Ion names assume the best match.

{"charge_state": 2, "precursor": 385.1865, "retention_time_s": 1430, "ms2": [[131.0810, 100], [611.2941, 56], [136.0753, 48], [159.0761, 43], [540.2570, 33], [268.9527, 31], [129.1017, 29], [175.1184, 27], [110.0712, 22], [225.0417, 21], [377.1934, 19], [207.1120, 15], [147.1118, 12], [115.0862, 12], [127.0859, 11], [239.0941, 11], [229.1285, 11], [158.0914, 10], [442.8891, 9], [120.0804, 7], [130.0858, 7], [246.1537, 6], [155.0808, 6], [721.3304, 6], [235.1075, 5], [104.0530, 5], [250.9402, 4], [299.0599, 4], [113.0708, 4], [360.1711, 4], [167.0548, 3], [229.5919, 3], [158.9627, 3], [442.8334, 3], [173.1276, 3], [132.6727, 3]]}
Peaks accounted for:
imm. M	104.0530
a2	131.0810
imm. Y	136.0753
y1-NH3	158.0914
b2	159.0761
y1	175.1184
int. AY-CO	207.1120
y2-NH3	229.1285
int. AY	235.1075
y2	246.1537
y3-NH3	360.1711
y3	377.1934
y4	540.2570
y5	611.2941
Top hit: SAAYMAR 99%
Molecular formula: C32H52N10O10S
Calculated monoisotopic mass: 768.3589 Da
Error: -0.5 ppm
Matched intensity: 64%
Bonds covered: 5 of 6
Observed mass: 768.358 Da

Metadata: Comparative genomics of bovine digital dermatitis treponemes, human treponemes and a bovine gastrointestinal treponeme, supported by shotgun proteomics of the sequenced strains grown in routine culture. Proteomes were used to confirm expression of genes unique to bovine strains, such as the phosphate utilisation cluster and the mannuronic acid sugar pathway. Sample conditions: material: cell pellet. Proteolysis was carried out with trypsin. Source instrument: Q Exactive.